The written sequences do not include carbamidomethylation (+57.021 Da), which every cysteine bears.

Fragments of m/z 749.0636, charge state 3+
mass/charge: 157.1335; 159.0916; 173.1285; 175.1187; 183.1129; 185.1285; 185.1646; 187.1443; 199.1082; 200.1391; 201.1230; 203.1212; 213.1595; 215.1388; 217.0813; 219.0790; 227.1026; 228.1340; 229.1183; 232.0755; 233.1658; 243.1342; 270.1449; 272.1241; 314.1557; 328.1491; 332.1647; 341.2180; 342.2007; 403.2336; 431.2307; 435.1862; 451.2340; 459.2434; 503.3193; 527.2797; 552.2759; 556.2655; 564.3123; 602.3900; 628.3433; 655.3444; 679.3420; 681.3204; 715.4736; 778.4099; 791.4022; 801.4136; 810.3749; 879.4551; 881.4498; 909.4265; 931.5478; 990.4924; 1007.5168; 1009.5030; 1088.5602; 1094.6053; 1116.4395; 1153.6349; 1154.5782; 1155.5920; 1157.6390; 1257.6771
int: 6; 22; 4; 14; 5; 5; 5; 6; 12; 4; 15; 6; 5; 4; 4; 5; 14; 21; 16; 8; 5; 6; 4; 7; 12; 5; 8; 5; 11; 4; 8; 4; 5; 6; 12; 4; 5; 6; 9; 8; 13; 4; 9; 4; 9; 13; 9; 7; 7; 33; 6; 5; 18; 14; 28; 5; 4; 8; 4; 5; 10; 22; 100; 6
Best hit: MSLVLEQWTPESELVTAALK
Reliability: 90%
Formula: C101H165N23O32S | Calculated mass: 2244.1712 Da | Mass error: -1.0 ppm | Protein: long-chain-fatty-acid--CoA ligase (NEMVEDRAFT_v1g195566, A7T2D4) | Organism: Nematostella vectensis | Stretches of unproven order: M1-S2, L5-Q7, W8-T9, P10-E11, S12-E13, T16-K20
Peak annotations: 1157.6390 (y11), 159.0916 (imm. W), 931.5478 (y9), 778.4099 (y14-NH3(2+)), 314.1557 (b3-H2O), 503.3193 (y5), 342.2007 (VLE internal), 715.4736 (y7), 602.3900 (y6), 332.1647 (b3), 431.2307 (b4), 801.4136 (b7), 556.2655 (PESEL internal), 219.0790 (b2), 328.1491 (TPE internal), 1088.5602 (b9), 655.3444 (b6-H2O)

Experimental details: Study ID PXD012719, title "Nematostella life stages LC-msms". The analysed material came from Nematostella vectensis. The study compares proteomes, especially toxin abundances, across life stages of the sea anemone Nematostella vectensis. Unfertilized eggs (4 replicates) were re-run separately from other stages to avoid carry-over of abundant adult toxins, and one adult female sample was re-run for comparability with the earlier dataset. The protease used was trypsin. MS used: Q Exactive. Fragment peaks have been charge-reduced to 1+ wherever their charge could be determined.